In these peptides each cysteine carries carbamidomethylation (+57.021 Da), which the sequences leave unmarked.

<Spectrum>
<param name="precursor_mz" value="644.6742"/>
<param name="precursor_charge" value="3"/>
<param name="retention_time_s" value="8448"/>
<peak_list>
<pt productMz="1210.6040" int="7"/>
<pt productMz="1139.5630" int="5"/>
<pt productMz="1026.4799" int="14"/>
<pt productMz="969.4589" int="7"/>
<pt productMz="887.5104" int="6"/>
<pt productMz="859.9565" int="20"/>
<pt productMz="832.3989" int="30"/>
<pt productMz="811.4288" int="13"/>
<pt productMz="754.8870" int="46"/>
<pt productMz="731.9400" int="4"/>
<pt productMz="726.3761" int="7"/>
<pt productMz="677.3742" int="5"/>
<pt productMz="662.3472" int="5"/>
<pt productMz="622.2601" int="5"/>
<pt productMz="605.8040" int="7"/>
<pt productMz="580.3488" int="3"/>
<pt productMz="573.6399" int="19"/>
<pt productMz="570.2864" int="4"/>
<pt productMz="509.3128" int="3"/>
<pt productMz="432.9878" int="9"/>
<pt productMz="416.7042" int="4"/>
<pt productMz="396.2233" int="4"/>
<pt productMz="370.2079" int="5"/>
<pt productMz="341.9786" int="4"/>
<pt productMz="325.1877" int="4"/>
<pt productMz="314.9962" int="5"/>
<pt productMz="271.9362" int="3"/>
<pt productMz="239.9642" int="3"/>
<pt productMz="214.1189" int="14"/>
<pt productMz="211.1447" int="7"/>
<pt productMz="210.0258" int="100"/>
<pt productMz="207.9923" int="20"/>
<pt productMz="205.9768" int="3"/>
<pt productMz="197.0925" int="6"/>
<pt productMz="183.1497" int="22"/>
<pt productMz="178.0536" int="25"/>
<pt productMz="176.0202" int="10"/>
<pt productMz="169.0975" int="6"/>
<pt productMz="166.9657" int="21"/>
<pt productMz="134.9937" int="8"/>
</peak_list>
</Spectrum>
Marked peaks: none
Leading candidate: unidentified

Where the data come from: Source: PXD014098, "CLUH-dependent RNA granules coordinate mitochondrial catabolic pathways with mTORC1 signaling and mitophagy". Sample species: Mus musculus. Sample details: material: primary hepatocytes; genotype: liver-specific Cluh knockout. The digestion used trypsin. Note that the data were acquired on Q Exactive with HCD fragmentation.